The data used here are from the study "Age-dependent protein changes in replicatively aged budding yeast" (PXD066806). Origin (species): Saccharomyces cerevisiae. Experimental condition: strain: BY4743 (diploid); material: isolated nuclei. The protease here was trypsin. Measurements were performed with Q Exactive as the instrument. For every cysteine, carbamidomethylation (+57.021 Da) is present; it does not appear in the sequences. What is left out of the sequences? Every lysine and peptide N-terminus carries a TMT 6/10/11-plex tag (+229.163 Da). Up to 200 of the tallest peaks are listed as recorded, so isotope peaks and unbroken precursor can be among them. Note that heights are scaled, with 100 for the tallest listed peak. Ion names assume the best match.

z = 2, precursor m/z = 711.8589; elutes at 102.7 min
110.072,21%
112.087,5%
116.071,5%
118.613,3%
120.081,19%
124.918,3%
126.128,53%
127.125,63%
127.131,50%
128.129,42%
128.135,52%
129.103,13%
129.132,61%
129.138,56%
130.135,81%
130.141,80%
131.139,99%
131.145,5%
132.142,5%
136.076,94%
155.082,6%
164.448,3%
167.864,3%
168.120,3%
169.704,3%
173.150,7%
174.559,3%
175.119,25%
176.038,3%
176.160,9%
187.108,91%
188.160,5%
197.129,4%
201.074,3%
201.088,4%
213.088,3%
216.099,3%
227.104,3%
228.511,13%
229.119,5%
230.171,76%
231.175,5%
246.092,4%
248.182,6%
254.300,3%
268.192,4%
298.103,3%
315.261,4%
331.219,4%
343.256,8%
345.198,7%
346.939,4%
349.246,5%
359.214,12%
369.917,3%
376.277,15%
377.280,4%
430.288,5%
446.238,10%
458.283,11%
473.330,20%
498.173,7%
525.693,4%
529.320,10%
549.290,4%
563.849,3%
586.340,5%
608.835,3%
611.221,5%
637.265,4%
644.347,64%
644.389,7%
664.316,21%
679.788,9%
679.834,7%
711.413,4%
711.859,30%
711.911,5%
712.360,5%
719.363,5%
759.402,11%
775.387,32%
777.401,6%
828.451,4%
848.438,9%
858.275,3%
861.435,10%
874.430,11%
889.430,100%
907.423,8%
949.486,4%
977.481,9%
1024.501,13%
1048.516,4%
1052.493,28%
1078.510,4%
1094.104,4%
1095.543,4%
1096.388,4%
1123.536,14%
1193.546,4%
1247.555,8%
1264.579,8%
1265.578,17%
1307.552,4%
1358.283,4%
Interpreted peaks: reporter 131.139 | reporter 130.135 | reporter 130.141 | intact tag 230.171 | reporter 127.125 | reporter 129.132 | reporter 129.138 | reporter 126.128 | reporter 128.135 | reporter 127.131 | reporter 128.129 | precursor++ 711.859 | y1+ 175.119 | b4+ 664.316 | imm F 120.081 | y8+ 874.430 | y7+ 759.402 | y4+ 446.238 | b7+ 977.481 | b6+ 848.438 | b5+ 777.401 | reporter 131.145 | imm R-NH3 112.087 | reporter 13C 132.142 | intact tag 13C 231.175 | a1+ 349.246 | precursor++ 13C 712.360 | b8+ 1048.516 | b3+ 549.290 | a7+ 949.486
Candidate sequences:
1) FGDDIAEAAER, 0.90
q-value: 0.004
Protein: Asparagine--tRNA ligase, cytoplasmic (DED81, P38707)
Protein positions: 421-431
Species: Saccharomyces cerevisiae
Neutral mass: 1421.703 Da
Order taken from the database: F1-D3, A9-E10